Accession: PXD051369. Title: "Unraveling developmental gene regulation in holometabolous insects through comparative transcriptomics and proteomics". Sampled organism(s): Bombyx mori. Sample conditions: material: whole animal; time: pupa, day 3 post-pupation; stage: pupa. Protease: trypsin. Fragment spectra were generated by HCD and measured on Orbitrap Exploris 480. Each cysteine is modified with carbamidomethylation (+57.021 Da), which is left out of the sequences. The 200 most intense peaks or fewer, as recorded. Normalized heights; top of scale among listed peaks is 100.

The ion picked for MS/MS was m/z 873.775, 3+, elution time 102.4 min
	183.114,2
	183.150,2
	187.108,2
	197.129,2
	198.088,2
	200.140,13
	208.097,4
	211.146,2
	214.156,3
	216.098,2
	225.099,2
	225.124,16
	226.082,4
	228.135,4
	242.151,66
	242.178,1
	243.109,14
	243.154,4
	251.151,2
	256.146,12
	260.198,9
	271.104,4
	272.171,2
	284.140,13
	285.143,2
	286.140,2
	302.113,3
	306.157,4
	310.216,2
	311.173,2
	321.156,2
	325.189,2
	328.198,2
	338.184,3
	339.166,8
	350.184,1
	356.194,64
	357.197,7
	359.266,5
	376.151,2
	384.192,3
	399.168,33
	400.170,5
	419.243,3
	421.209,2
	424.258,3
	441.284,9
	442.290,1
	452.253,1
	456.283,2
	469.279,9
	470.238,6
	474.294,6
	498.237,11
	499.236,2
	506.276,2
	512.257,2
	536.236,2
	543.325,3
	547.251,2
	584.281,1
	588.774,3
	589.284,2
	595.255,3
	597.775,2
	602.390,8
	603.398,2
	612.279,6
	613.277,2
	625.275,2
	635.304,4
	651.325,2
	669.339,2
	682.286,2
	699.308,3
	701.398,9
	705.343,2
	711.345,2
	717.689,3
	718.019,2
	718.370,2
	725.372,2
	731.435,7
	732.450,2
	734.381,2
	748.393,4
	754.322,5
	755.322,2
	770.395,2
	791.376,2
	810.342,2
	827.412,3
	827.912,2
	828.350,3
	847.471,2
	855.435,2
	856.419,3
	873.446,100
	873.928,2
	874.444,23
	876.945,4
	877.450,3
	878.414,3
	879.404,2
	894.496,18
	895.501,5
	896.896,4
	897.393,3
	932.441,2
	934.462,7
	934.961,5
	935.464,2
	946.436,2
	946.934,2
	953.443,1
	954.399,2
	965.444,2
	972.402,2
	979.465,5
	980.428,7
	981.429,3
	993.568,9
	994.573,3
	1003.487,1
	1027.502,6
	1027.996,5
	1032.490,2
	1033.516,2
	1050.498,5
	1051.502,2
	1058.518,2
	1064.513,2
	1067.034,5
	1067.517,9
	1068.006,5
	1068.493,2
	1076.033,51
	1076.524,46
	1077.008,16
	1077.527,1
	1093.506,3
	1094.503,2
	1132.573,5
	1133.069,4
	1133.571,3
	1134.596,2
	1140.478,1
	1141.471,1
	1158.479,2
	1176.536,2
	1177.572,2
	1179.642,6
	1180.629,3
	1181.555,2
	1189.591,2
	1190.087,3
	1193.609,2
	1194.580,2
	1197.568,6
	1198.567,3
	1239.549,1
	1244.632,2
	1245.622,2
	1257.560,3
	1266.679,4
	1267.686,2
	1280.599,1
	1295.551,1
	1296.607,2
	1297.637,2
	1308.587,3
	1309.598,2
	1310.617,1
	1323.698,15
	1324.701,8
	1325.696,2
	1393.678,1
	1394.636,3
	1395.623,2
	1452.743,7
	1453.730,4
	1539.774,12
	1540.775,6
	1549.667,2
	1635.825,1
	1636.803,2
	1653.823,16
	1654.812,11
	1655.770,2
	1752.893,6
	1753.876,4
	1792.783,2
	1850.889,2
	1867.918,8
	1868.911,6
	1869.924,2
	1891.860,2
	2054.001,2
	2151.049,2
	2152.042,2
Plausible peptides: {"IQNLPWDVNSEGSWVYEKDVLK": "confident"}
PTMs: none | Elemental formula: C120H179N29O37 | Matched intensity: 57% | Cleavages seen: 19 of 21 | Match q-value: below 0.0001 | Source protein: Heat shock protein 25.4 (100141506, B0ZT34) | Measured neutral mass: 2618.303 Da | Residues the ladder does not order: I1-Q2, L21-K22
Annotated peaks:
260.198,y2
359.266,y3
474.294,y4
602.390,y5
731.435,y6
894.496,y7
993.568,y8
1179.642,y9
1266.679,y10
1323.698,y11
1452.743,y12
1539.774,y13
770.395,y13++
1653.823,y14
827.412,y14++
1752.893,y15
876.945,y15++
1867.918,y16
934.462,y16++
2054.001,y17
1027.502,y17++
2151.049,y18
1076.033,y18++
1132.573,y19++
1189.591,y20++
242.151,b2
356.194,b3
469.279,b4
456.283,y4-H2O
1636.803,y14-NH3
1850.889,y16-NH3
1067.517,y18-NH3++
225.124,b2-NH3
338.184,b3-H2O
339.166,b3-NH3
452.253,b4-NH3
1064.513,b18-H2O++
214.156,a2
328.198,a3
441.284,a4
183.150,internal LP-CO
200.140,internal NL-CO
211.146,internal LP
228.135,internal NL
243.109,internal QN
256.146,internal PW-CO
284.140,internal PW
302.113,internal WD
325.189,internal NLP
399.168,internal PWD
421.209,internal YEK
498.237,internal PWDV
536.236,internal YEKD
612.279,internal PWDVN
699.308,internal PWDVNS
243.154,b2 13C
285.143,internal PW 13C
357.197,b3 13C
400.170,internal PWD 13C
442.290,a4 13C
499.236,internal PWDV 13C
603.398,y5 13C
613.277,internal PWDVN 13C
827.912,y14++ 13C
877.450,y15++ 13C
895.501,y7 13C
934.961,y16++ 13C
935.464,y16++ 13C2
994.573,y8 13C
1027.996,y17++ 13C
1133.069,y19++ 13C
1133.571,y19++ 13C2
1190.087,y20++ 13C
1267.686,y10 13C
1324.701,y11 13C
1325.696,y11 13C2
1540.775,y13 13C
1868.911,y16 13C
1869.924,y16 13C2
2152.042,y18 13C